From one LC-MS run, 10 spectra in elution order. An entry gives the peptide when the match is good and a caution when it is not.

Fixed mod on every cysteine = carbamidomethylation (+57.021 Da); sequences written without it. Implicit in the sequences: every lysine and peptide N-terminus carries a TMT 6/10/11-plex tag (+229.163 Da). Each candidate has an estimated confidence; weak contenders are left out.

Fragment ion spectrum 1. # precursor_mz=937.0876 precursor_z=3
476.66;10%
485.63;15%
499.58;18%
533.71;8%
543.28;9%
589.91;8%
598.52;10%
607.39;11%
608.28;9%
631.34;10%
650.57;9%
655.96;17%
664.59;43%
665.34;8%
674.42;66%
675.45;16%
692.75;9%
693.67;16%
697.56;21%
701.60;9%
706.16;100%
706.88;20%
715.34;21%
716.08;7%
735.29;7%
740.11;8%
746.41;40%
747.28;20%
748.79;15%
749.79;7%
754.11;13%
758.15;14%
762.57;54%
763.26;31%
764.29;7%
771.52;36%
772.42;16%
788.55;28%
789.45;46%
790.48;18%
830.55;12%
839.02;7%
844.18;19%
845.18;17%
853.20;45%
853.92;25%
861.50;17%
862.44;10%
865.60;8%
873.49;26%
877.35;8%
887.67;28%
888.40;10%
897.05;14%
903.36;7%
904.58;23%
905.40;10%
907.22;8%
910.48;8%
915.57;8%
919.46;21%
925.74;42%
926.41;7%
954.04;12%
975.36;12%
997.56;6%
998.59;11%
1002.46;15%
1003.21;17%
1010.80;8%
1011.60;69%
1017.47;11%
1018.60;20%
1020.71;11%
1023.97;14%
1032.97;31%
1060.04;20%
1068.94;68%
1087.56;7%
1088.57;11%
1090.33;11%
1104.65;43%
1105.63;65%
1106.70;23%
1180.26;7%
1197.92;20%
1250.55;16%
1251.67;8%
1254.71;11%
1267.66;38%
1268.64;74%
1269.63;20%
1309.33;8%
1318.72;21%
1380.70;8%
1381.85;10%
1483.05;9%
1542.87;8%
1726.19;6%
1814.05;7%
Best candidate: NASEDN(deam)HSENTLYSNDNGSNLQR
How sure: 75%
Competing matches: N(deam)ASEDNHSENTLYSNDNGSNLQR, probability 10%; NASEDNHSENTLYSNDN(deam)GSNLQR, probability 10%
Species: Homo sapiens
Fragment matches for the first candidate: b16++ at 1011.60 | b17++ at 1068.94 | y6 at 674.42 | y14-H2O++ at 789.45 | b13++ at 853.20 | y10 at 1104.65 | b5 at 746.41 | y11 at 1267.66 | y7 at 788.55 | b11++ at 715.34 | b20++ or y21++ at 1197.92 | b5 M+1 at 747.28 | b6 at 861.50 | y6 M+1 at 675.45 | b16-H2O++ at 1002.46 | b14++ at 897.05 | y17++ at 975.36 | b15++ at 954.04 | y9 at 1017.47 | b7 at 998.59 | y19++ at 1090.33 | b4 at 631.34 | b6 M+1 at 862.44 | y17+++ at 650.57 | b8++ at 543.28 | y12 at 1380.70 | b22-H2O++ at 1309.33 | b12 at 1542.87 | y8 at 903.36 | y10-NH3 at 1087.56

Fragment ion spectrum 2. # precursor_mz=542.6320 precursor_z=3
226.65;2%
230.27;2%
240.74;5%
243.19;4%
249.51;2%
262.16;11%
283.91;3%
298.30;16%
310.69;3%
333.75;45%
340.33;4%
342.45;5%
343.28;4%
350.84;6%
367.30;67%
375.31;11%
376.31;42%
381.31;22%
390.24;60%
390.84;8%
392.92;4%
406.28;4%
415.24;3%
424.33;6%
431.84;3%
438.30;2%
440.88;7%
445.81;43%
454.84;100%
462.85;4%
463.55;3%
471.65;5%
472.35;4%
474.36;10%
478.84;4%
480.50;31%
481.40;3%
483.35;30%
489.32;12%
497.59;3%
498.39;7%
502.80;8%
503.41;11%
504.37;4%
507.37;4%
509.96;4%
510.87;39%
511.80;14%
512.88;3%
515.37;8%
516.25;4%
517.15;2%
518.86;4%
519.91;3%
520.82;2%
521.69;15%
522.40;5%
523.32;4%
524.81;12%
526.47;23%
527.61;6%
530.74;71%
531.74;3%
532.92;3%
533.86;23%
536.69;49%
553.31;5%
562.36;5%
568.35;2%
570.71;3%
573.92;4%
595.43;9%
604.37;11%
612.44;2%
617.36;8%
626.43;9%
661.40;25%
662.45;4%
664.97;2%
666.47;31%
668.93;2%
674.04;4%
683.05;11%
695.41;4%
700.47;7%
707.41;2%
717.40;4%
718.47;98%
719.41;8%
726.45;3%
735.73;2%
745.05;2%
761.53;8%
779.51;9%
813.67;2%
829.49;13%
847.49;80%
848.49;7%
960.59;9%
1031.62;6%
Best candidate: LHN(deam)AIEGGTQLSR
How sure: 98%
PTMs: deamidation on N3; Species: Homo sapiens; Order not shown by the fragments: L1-H2
Fragment matches: b6++ at 454.84 | y7 at 718.47 | y8 at 847.49 | b5++ at 390.24 | prec-H2O+++ at 536.69 | b4++ at 333.75 | b6-H2O++ at 445.81 | b2 or y9++ at 480.50 | b4 at 666.47 | b7++ at 483.35 | y6 at 661.40 | b3++ at 298.30 | y8-H2O at 829.49 | y4 at 503.41 | y5 at 604.37 | y2 at 262.16 | y3 at 375.31 | b11++ at 683.05 | b7-H2O++ at 474.36 | b5 at 779.51 | y9 at 960.59 | b10++ at 626.43 | b3 at 595.43 | y7 M+1 at 719.41 | b5-H2O at 761.53 | y8 M+1 at 848.49 | y8++ at 424.33 | y10 at 1031.62 | b9++ at 562.36 | y11++ at 573.92 | y6 M+1 at 662.45 | y4 M+1 at 504.37 | b12++ at 726.45

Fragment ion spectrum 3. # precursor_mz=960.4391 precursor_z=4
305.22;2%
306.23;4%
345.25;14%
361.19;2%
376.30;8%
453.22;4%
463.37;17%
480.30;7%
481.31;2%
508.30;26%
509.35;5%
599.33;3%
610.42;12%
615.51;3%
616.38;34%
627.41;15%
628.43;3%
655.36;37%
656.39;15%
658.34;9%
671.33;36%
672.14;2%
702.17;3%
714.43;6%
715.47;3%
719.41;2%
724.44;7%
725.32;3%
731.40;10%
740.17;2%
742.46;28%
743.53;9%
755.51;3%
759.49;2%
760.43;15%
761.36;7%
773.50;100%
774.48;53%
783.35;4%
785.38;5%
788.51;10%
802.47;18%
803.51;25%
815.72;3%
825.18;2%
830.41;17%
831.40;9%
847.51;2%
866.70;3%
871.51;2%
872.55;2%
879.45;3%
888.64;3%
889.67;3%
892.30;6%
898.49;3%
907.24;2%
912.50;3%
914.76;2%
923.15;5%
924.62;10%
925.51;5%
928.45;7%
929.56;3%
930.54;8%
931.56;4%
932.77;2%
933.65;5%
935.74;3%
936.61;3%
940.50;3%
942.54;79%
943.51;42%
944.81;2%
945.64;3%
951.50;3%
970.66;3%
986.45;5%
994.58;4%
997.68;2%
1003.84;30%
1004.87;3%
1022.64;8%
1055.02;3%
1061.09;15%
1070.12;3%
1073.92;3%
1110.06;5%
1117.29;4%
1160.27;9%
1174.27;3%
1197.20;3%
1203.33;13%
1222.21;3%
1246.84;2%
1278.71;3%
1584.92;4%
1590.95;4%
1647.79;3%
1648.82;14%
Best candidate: THFHGPGPGLGDSGGQLGSSAAEGSGSGCGVGDPAEEGR selected as M+1
How sure: 90%
PTMs: only the fixed ones; Species: Homo sapiens; Order not shown by the fragments: T1-F3, H4-E23, G24-C29, G30-V31, P34-E36, E37-R39
Fragment matches: y7 at 773.50 | y7 M+1 at 774.48 | b31+++ at 1003.84 | b15++ or b24+++ at 802.47 | y8 at 830.41 | b33+++ at 1061.09 | b36+++ at 1160.27 | y8 M+1 at 831.40 | y6 at 658.34 | y10 at 986.45 | b33++ at 1590.95 | b23++ at 1174.27 | b3 at 615.51 | y3 at 361.19

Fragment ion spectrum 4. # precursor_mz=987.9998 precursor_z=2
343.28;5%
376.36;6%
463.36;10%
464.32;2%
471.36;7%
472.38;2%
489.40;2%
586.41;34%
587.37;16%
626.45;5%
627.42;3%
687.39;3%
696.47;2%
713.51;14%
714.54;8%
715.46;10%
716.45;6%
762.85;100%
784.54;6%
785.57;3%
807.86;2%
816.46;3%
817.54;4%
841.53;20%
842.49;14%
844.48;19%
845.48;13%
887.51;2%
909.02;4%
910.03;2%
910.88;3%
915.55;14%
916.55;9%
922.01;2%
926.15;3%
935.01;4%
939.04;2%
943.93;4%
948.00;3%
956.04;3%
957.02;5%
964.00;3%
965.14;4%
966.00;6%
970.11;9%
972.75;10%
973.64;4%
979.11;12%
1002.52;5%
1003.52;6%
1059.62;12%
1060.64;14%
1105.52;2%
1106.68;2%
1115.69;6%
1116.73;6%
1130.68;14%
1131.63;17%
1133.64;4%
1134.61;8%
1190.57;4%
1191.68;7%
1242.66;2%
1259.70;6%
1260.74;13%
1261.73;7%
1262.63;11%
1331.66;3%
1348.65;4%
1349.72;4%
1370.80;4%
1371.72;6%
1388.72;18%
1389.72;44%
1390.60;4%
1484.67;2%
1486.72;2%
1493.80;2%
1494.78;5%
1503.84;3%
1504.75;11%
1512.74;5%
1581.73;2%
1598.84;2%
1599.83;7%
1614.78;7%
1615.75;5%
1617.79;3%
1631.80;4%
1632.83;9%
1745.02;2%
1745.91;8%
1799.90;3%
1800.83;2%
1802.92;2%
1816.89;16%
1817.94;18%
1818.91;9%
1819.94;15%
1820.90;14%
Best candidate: LQDEEASMGASYSK selected as M+1
How sure: 99%
PTMs: only the fixed ones; Species: Homo sapiens; Order not shown by the fragments: none
Fragment matches: b3 at 586.41 | y6 at 841.53 | b5 at 844.48 | y11 at 1388.72 | b3 M+1 at 587.37 | y4 at 713.51 | y9 at 1130.68 | b6 at 915.55 | y6 M+1 at 842.49 | b5 M+1 at 845.48 | y8 at 1059.62 | b4 at 715.46 | y7 at 972.75 | y2 at 463.36 | b6 M+1 at 916.55 | y4 M+1 at 714.54 | b2 at 471.36 | y13-NH3 at 1614.78 | y1 at 376.36 | b8-NH3 at 1116.73 | b8-H2O at 1115.69 | y11-NH3 at 1371.72 | b4 M+1 at 716.45 | y10 at 1259.70 | y5 at 784.54 | y3 at 626.45 | b7 at 1002.52 | b1 at 343.28 | y13-NH3 M+1 at 1615.75 | b12-NH3 at 1494.78 | y7 M+1 at 973.64 | b9 at 1190.57 | b8 at 1133.64 | b11 at 1348.65 | y11-H2O at 1370.80 | y13 at 1631.80 | y5 M+1 at 785.57 | y12 at 1503.84 | a4 at 687.39 | b11-NH3 at 1331.66 | y12-NH3 at 1486.72 | y10-NH3 at 1242.66 | b13-NH3 at 1581.73 | y2 M+1 at 464.32 | a6 at 887.51 | b2 M+1 at 472.38 | b12-H2O at 1493.80 | b13 at 1598.84 | y4-NH3 at 696.47

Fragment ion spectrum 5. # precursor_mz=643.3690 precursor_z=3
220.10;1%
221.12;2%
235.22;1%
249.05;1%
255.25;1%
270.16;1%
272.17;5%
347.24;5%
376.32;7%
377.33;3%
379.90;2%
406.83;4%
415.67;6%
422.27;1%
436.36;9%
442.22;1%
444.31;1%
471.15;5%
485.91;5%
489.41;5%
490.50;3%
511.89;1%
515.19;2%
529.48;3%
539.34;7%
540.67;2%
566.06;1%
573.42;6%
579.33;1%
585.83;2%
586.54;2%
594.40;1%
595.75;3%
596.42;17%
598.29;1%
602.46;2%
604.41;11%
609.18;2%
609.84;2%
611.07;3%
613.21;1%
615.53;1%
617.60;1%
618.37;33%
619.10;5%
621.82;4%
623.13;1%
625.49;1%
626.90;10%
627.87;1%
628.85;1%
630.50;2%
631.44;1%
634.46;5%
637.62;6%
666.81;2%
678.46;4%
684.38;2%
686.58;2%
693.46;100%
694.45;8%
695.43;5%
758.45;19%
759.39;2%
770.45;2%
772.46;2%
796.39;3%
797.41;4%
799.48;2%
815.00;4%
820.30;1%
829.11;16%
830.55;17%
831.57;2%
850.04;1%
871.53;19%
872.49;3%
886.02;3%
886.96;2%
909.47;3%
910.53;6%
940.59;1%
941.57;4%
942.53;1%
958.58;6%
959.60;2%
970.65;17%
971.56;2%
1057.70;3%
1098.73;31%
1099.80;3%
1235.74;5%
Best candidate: TLEGQLVQHPGPGIPR
How sure: 99%
PTMs: only the fixed ones; Species: Homo sapiens; Order not shown by the fragments: T1-E3, G4-Q5, P12-G13, P15-R16
Fragment matches: y7 at 693.46 | b9++ at 618.37 | b8 at 1098.73 | b6 at 871.53 | b5 at 758.45 | y8 at 830.55 | b7 at 970.65 | y6 at 596.42 | b14++ at 829.11 | b6++ at 436.36 | y7 M+1 at 694.45 | y5 at 539.34 | b3 at 573.42 | y9 at 958.58 | y7++ at 347.24 | b9 at 1235.74 | y2 at 272.17 | y9-NH3 at 941.57 | y13++ at 678.46 | b6 M+1 at 872.49 | y10++ at 529.48 | b8 M+1 at 1099.80 | y10 at 1057.70 | b13++ at 772.46 | y8 M+1 at 831.57 | a4 at 602.46 | b5 M+1 at 759.39 | b7 M+1 at 971.56 | y9 M+1 at 959.60 | y9-NH3 M+1 at 942.53

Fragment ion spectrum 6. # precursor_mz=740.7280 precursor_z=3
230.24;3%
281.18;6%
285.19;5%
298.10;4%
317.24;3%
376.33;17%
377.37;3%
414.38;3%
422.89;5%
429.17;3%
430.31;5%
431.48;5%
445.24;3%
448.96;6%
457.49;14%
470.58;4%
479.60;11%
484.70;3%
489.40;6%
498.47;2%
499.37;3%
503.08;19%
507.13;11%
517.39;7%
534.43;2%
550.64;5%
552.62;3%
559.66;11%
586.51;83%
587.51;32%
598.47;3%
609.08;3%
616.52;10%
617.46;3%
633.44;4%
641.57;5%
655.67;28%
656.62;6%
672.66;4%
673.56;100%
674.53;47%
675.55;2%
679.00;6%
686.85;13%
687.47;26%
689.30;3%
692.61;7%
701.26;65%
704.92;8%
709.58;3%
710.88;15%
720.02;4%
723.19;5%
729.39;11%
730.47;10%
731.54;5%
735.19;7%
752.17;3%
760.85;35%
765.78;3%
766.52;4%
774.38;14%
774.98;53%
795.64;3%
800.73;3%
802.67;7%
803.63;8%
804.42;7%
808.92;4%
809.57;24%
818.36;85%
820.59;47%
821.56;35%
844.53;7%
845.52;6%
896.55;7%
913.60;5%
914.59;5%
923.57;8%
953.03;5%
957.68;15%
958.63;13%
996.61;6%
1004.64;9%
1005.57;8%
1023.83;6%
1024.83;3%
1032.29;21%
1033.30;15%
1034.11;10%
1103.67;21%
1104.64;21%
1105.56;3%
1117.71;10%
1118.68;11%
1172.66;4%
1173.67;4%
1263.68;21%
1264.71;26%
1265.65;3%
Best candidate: SISVNNCVCHFSPLK
How sure: 99%
PTMs: only the fixed ones; Species: Homo sapiens; Order not shown by the fragments: P13-L14
Fragment matches: y4 at 673.56 | b12++ at 818.36 | y3 at 586.51 | b10++ at 701.26 | y4 M+1 at 674.53 | y5 at 820.59 | y3 M+1 at 587.51 | b9 at 1263.68 | b8 at 1103.67 | b7++ at 503.08 | y1 at 376.33 | y6 at 957.68 | b11++ at 774.38 | y6++ at 479.60 | y7++ at 559.66 | y7 at 1117.71 | b4 at 616.52 | b7 at 1004.64 | b6 at 844.53 | b3 at 517.39 | b2 at 430.31 | b4 M+1 at 617.46 | y8++ at 609.08 | b3-H2O at 499.37 | y1 M+1 at 377.37 | b4-H2O at 598.47 | b1 at 317.24

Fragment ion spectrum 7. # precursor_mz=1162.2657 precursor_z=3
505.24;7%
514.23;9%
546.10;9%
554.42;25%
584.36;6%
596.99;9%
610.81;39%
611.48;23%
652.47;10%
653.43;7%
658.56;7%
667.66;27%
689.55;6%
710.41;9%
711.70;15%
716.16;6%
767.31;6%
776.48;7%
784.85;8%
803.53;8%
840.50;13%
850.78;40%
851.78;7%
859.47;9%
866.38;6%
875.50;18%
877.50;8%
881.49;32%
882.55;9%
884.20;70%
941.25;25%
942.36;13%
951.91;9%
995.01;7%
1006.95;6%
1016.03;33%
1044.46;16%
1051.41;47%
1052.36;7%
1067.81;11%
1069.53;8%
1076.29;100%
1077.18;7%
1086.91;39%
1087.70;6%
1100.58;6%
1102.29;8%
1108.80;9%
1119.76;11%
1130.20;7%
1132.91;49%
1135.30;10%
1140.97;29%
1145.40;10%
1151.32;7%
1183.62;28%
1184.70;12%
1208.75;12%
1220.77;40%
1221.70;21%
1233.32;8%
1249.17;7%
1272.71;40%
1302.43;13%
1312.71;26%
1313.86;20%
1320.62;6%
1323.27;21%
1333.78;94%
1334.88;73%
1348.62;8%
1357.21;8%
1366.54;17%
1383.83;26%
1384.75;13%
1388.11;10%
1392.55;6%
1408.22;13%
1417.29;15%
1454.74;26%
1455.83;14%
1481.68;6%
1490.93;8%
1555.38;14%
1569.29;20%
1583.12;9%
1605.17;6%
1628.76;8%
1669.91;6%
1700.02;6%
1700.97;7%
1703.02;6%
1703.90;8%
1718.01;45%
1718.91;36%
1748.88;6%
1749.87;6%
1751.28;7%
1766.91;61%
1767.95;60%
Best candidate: HFPVGNPEILPSSLPSQ(deam)AAENQTSTM(ox)EK
How sure: 40%
Competing matches: HFPVGN(deam)PEILPSSLPSQAAENQTSTM(ox)EK, probability 10%
Fragment matches for the first candidate: y18++ at 1076.29 | b10 at 1333.78 | b10 M+1 at 1334.88 | y14++ at 884.20 | y19++ at 1132.91 | b18++ at 1051.41 | b14 at 1718.01 | b22++ at 1272.71 | b9 at 1220.77 | b9++ at 610.81 | b19++ at 1086.91 | b14 M+1 at 1718.91 | b17++ at 1016.03 | b6 at 881.49 | y8 at 1183.62 | b10++ at 667.66 | y9 at 1312.71 | y11 at 1454.74 | y10 at 1383.83 | b8++ at 554.42 | y15++ at 941.25 | b3 at 611.48 | b9 M+1 at 1221.70 | b23++ at 1323.27 | y9 M+1 at 1313.86 | y14-H2O++ at 875.50 | b25++ at 1417.29 | y11 M+1 at 1455.83 | b27++ at 1555.38 | y10 M+1 at 1384.75 | b25-H2O++ at 1408.22 | y5 at 840.50 | y8 M+1 at 1184.70 | b21++ at 1208.75 | y3 at 652.47 | y24++ at 1388.11 | b16++ at 951.91 | b6 M+1 at 882.55 | b2 at 514.23 | b14++ at 859.47 | b4 at 710.41 | y7 at 1069.53 | b26++ at 1490.93 | b14-NH3 at 1700.97 | y2 at 505.24 | b14-H2O at 1700.02 | b11++ at 716.16

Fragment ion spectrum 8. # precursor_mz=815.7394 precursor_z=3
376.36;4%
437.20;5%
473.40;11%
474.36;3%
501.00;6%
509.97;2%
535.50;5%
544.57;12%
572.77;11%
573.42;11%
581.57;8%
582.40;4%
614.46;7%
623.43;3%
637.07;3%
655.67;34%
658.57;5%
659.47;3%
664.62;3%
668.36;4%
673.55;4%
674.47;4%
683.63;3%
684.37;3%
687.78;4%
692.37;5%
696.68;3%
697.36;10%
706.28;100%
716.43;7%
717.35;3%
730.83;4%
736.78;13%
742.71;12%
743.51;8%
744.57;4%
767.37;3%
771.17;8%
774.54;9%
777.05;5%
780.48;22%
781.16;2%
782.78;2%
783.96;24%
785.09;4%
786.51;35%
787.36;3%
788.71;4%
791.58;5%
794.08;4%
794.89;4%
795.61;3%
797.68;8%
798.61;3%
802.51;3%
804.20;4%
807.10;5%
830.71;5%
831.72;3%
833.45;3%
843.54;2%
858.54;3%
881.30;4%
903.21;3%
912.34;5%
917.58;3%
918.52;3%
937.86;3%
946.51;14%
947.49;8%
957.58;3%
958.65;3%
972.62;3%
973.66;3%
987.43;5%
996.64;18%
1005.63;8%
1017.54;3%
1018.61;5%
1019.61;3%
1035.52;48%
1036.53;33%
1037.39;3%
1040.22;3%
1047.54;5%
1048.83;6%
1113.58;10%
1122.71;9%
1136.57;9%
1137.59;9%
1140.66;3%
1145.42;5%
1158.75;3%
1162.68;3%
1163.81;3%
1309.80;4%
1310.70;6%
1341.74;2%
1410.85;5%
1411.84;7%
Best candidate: ATLVESSTSGFTPGGGGSSVSM(ox)IA
How sure: 90%
PTMs: oxidation on M22; Species: Homo sapiens; Order not shown by the fragments: A1-V4, E5-S7, S9-G10, P13-G14, G17-S18, S19-V20, S21-A24
Fragment matches: b12++ at 706.28 | y12 at 1035.52 | b11++ at 655.67 | y12 M+1 at 1036.53 | b19-H2O++ at 946.51 | b12-H2O++ or b12-NH3++ at 697.36 | y13 at 1136.57 | b4 at 614.46 | b8 at 1018.61 | y4 at 437.20 | y7-H2O at 692.37 | b12 at 1410.85 | y10 at 881.30 | b11 at 1309.80 | b10 at 1162.68 | b7 at 917.58 | y6 at 623.43 | b10 M+1 at 1163.81 | y8 at 767.37 | b8 M+1 at 1019.61

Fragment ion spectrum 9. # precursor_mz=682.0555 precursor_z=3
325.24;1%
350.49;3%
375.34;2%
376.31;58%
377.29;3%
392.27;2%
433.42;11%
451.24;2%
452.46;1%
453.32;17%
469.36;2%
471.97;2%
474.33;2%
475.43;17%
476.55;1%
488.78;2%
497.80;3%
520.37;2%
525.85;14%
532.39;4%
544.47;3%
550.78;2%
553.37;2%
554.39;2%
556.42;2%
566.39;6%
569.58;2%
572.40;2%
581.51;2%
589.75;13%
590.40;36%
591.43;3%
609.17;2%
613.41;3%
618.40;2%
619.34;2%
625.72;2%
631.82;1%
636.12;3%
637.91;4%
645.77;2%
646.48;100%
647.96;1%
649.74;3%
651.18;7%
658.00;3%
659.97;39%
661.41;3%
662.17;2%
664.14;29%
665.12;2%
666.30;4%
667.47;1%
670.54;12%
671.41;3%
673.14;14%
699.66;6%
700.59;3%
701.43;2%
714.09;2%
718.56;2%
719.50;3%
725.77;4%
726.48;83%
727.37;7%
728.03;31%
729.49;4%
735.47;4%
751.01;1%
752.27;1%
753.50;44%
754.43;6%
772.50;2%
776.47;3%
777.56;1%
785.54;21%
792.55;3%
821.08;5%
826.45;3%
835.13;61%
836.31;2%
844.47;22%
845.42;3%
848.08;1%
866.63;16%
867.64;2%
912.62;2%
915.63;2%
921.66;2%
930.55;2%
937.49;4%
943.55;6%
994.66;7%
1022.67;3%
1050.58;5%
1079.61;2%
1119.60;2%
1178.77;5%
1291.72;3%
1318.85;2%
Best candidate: D(-h2o)GTAGIPNLQLYDVK
How sure: 50%
Competing matches: DGT(-h2o)AGIPNLQLYDVK, probability 40%
Species: Homo sapiens
Fragment matches for the first candidate: b11++ at 646.48 | b6 at 726.48 | b14++ at 835.13 | y1 at 376.31 | y4 at 753.50 | y9++ at 659.97 | y3 at 590.40 | b12++ at 728.03 | b13++ at 785.54 | y2 at 475.43 | y5 at 866.63 | b9++ at 525.85 | b10++ at 589.75 | b6 M+1 at 727.37 | y6 at 994.66 | y4 M+1 at 754.43 | b9 at 1050.58 | b10 at 1178.77 | y4-H2O at 735.47 | b8 at 937.49 | b5 at 613.41 | y3 M+1 at 591.43 | b11 at 1291.72 | y7++ at 554.39 | y5 M+1 at 867.64 | y9 at 1318.85 | y2 M+1 at 476.55

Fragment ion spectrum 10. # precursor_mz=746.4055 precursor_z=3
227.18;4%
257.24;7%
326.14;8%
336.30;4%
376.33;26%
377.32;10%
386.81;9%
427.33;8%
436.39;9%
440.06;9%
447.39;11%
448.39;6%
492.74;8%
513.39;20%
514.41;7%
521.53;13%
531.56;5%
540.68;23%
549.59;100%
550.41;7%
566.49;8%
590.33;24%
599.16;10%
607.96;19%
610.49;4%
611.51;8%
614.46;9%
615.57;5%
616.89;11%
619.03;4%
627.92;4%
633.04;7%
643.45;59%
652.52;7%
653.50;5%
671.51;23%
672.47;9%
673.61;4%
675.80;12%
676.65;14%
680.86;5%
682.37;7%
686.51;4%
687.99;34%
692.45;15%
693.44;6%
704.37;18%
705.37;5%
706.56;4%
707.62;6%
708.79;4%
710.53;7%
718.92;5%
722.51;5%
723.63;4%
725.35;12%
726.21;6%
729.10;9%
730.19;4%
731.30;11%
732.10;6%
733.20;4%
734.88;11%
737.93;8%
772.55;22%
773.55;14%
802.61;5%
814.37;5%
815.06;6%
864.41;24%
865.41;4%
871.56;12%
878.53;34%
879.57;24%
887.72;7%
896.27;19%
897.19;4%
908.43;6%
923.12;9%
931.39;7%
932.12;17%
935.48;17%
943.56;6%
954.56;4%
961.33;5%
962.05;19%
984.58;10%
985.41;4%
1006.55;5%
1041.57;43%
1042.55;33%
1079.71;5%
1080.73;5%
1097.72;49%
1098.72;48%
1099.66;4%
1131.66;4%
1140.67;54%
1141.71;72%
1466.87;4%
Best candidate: TFS(fo)VWYVPEVTGTHK
How sure: 55%
Competing matches: T(fo)FSVWYVPEVTGTHK, probability 35%
Species: Homo sapiens
Fragment matches for the first candidate: y8++ at 549.59 | b7 at 1140.67 | y8 at 1097.72 | b6 at 1041.57 | b5 at 878.53 | b6 M+1 at 1042.55 | y1 at 376.33 | b5 M+1 at 879.57 | y4 at 671.51 | y5 at 772.55 | y2 at 513.39 | b4 at 692.45 | b6++ at 521.53 | y6 at 871.56 | y9++ at 599.16 | y3 at 614.46 | y4 M+1 at 672.47 | y6++ at 436.39 | y5++ at 386.81 | y2 M+1 at 514.41 | y2++ at 257.24 | b4 M+1 at 693.44 | y8-H2O at 1079.71 | y3 M+1 at 615.57 | y4++ at 336.30

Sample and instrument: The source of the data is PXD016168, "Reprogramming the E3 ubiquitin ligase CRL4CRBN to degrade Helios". The sample material stems from Homo sapiens. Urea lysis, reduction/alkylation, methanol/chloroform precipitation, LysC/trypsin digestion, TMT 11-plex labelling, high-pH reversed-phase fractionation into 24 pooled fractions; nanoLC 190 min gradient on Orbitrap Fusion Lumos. The sample: run type: fraction series; strain: Jurkat; material: cells; health: T-cell acute lymphoblastic leukemia cell line; time: 4 hours; tmt channels: vehicle (DMSO) x3, ALV1 1 µM, ALV2 1 µM; fraction: 13. The protease here was trypsin. Measured on Orbitrap Fusion Lumos (CID). Fragments were measured at unit resolution, so match them within 0.5 m/z.